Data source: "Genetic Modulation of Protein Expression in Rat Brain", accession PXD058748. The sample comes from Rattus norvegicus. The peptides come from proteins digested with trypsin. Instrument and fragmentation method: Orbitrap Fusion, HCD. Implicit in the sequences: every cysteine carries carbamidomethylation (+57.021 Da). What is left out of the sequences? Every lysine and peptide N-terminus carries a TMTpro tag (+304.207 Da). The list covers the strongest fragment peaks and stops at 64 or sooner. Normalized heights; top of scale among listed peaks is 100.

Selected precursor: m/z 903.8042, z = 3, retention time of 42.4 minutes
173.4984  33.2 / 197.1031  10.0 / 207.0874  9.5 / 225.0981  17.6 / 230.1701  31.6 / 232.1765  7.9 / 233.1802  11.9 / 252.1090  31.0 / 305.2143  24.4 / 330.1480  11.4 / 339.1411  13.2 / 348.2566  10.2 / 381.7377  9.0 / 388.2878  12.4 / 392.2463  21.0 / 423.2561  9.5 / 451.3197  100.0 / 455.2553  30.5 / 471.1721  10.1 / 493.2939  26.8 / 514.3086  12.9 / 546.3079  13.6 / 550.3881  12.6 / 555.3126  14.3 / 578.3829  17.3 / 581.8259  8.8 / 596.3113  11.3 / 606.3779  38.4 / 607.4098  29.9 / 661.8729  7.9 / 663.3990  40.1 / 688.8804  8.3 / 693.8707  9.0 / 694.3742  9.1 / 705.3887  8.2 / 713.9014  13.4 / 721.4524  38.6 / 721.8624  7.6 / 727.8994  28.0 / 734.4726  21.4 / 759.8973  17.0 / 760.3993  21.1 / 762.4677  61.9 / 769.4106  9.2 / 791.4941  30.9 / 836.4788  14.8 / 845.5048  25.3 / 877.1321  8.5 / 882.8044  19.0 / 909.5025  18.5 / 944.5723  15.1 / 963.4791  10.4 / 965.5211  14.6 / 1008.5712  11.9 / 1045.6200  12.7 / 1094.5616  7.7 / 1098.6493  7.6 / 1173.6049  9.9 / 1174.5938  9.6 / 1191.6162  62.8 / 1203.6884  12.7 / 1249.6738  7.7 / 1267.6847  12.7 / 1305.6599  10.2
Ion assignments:
m/z 197.10: internal SH-CO
m/z 207.09: internal SH-H2O
m/z 225.10: internal SH
m/z 252.11: internal HN
m/z 305.21: intact tag
m/z 339.14: internal SHN
m/z 392.25: b1
m/z 451.32: y1
m/z 471.17: internal PEED
m/z 493.29: b2
m/z 550.39: y2
m/z 578.38: a3
m/z 596.31: y8 2+
m/z 606.38: b3
m/z 607.41: y3
m/z 663.40: b4
m/z 693.87: b11-H2O 2+
m/z 694.37: b11-H2O 2+ iso1
m/z 721.45: y4
m/z 721.86: y10 2+
m/z 734.47: a5
m/z 759.90: b12 2+
m/z 760.40: b12 2+ iso1
m/z 762.47: b5
m/z 836.48: y5
m/z 845.50: b6-CH4SO
m/z 909.50: b6
m/z 944.57: b7-CH4SO
m/z 965.52: y6
m/z 1008.57: b7
m/z 1045.62: b8-CH4SO
m/z 1094.56: y7
m/z 1173.60: y8-H2O
m/z 1174.59: y8-NH3
m/z 1191.62: y8
m/z 1203.69: b10-CH4SO
m/z 1249.67: b10-H2O
m/z 1267.68: b10
m/z 1305.66: y9
Possible sequences:
1. STIGVM(ox)VTASHNPEEDNGVK (confidence 99%)
Intensity explained: 70% | Bond coverage: 17 of 19 | Precursor neutral mass: 2708.391 Da